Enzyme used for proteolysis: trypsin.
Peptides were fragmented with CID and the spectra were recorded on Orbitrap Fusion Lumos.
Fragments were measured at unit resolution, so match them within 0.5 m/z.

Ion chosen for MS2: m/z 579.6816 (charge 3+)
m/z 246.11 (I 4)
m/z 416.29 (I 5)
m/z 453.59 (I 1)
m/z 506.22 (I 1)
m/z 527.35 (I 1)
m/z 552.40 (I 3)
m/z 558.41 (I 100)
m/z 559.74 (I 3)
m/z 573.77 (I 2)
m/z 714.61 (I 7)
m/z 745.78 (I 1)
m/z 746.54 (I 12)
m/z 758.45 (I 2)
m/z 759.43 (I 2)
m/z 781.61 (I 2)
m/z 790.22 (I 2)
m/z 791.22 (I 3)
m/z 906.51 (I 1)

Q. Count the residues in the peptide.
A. 9 residues.

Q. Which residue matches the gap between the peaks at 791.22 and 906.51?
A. The observed gap, 115.29, agrees with the residue mass of aspartate (D), 115.03.

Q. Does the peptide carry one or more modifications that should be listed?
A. Yes. To report: a TMT 6/10/11-plex tag on the N-terminus, a TMT 6/10/11-plex tag on K1, oxidation on M2 and a TMT 6/10/11-plex tag on K5.

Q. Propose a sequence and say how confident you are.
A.
#1 [+229.1629]-K[+229.1629]M[+15.9949]GDK[+229.1629]VEAR - 0.98

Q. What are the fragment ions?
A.
y2 246.11
y5^2 416.29
p-H2O^3 573.77
b7^2 746.54
b3 791.22
b4 906.51

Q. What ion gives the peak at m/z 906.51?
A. The ion b4 accounts for m/z 906.51: the first 4 residues (KMGD), charge 1+.

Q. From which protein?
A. Pyruvate carboxylase, mitochondrial (PC, P11498), residues 148 to 156.